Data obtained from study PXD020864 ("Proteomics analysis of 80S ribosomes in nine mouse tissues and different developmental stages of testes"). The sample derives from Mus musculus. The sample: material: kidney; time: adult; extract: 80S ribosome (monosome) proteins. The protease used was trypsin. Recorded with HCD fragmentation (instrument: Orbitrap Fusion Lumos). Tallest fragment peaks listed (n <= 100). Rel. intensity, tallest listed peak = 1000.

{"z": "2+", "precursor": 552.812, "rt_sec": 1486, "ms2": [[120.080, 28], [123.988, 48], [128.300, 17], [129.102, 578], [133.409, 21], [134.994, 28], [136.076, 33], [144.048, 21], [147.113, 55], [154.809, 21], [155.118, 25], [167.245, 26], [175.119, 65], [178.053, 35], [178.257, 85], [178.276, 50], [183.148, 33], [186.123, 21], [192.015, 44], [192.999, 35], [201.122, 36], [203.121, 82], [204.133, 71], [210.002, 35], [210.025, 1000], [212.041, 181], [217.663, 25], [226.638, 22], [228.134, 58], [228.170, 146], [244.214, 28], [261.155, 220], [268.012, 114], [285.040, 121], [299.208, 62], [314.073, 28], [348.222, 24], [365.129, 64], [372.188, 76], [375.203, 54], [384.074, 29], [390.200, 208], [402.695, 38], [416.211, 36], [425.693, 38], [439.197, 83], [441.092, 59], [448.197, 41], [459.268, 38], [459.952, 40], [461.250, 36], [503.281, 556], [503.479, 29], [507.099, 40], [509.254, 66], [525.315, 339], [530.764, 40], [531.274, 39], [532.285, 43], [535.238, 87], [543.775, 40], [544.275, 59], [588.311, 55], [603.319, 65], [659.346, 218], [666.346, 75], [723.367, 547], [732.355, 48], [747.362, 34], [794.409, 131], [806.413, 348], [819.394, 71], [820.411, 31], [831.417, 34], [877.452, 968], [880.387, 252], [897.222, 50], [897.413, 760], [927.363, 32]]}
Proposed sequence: VKAFAENLGR
Probability: 0.99
Next best: n/a
Chemical formula: C49H81N15O14 | Calculated monoisotopic mass: 1103.6087 Da | Protein match: Probable D-lactate dehydrogenase, mitochondrial (Ldhd, Q7TNG8) | Residues: 421-430 | Organism: Mus musculus | Order not fixed by the main ion series: N7-G9
Labelled peaks:
877.452 y8
503.281 y9(2+)
806.413 y7
659.346 y6
228.170 b2
372.188 b7-NH3(2+)
175.119 y1
299.208 b3
588.311 y5
459.268 y4
120.080 Imm-F
Likely co-fragmented peptide: DGLSEAAAQSR (2+), giving y4 461.250, y5 532.285, y6 603.319, y8 819.394